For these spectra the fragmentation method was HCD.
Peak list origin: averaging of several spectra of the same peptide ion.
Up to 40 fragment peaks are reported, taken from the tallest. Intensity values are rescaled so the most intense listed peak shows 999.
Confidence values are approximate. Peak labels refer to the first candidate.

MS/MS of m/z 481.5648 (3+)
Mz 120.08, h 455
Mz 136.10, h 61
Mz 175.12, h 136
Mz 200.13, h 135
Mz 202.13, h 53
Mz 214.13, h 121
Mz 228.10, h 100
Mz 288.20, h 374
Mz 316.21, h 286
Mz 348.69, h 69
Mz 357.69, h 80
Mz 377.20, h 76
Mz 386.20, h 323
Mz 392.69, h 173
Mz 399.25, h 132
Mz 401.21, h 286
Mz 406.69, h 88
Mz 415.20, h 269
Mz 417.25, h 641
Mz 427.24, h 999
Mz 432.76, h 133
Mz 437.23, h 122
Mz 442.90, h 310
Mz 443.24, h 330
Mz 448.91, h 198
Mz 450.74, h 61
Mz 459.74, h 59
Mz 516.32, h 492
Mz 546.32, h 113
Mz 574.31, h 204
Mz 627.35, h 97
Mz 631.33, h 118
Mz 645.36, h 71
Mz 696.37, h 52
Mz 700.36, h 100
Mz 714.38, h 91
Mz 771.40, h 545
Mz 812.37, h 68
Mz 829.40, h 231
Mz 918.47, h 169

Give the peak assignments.
175.12 (y1 +R), 288.20 (y2 +L), 417.25 (y3 +E), 516.32 (y4 +V), 645.36 (y5 +E), 202.13 (b1 +[iTRAQ4plex]-G), 427.24 (b3 +PQ), 574.31 (b4 +F), 631.33 (b5 +G), 627.35 (y5-H2O), 714.38 (y6-H3PO4), 357.69 (y6-H3PO4²⁺), 771.40 (y7-H3PO4), 386.20 (y7-H3PO4²⁺), 918.47 (y8-H3PO4), 459.74 (y8-H3PO4²⁺), 700.36 (b6-H3PO4), 829.40 (b7-H3PO4), 399.25 (a3), 546.32 (a4), 448.91 (precursor-H3PO4³⁺), 120.08 (F immonium)

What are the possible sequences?
  [iTRAQ4plex]-GPQFGS[Phospho]EVELR - 0.99

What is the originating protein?
Angiotensin-converting enzyme (Ace, P09470), residues 1300 to 1310.